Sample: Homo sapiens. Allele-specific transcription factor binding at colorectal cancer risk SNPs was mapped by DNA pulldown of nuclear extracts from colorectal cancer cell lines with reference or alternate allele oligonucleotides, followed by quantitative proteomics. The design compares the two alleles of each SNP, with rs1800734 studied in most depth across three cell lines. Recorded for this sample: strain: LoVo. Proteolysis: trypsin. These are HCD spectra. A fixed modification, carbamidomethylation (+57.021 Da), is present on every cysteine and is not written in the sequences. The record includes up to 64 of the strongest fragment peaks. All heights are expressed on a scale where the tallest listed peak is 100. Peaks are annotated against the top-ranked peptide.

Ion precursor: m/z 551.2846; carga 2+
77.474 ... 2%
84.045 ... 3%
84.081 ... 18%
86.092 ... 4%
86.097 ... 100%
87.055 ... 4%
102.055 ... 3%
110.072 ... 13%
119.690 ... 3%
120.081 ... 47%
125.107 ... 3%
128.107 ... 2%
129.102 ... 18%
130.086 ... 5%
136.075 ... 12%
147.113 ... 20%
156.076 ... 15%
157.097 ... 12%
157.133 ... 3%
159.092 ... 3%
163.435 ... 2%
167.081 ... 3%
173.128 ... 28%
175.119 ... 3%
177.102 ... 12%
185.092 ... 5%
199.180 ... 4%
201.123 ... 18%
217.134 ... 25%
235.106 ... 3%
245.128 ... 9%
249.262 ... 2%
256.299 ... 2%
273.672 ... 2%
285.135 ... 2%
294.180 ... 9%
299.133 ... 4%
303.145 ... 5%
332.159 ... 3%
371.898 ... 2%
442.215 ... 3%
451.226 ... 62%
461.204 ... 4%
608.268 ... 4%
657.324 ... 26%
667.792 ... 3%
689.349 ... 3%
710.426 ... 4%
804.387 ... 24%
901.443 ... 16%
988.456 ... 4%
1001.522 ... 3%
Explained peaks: 84.045: E-H2O immonium, 84.081: K-NH3 immonium, 86.097: L/I immonium, 102.055: E immonium, 120.081: F immonium, 129.102: y1-H2O, 130.086: y1-NH3, 147.113: y1, 157.097: int. SP-CO, 167.081: int. SP-H2O, 173.128: a2, 185.092: int. SP, 201.123: b2, 217.134: int. PF-CO, 235.106: int. FS, 245.128: int. PF, 294.180: y2, 332.159: int. SPF, 442.215: y7-H2O^2, 451.226: y7^2, 461.204: int. PFSE, 608.268: int. PFSEF, 657.324: y5, 804.387: y6, 901.443: y7
Ranking:
* LSPFSEFFK (99%)
PTMs: none | Chemical formula: C55H76N10O14 | Theoretical neutral mass: 1100.5542 Da | Source protein: PWWP domain-containing protein 2B (PWWP2B, Q6NUJ5) | Observed mass: 1100.555 Da